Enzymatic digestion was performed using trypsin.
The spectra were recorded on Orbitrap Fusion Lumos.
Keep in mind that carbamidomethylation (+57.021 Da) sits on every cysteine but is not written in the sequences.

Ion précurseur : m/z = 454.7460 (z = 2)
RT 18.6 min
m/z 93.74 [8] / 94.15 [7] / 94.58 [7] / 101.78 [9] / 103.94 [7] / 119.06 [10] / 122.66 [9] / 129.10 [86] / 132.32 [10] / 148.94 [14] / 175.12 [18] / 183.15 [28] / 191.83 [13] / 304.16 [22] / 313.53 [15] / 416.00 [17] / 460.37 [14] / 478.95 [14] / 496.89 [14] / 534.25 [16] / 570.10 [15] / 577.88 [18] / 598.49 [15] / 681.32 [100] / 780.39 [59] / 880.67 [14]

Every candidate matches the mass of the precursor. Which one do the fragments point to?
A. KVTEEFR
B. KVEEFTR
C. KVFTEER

Answer: C

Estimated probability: 99%
Matched peaks:
175.12 → y1
304.16 → y2
534.25 → y4
681.32 → y5
780.39 → y6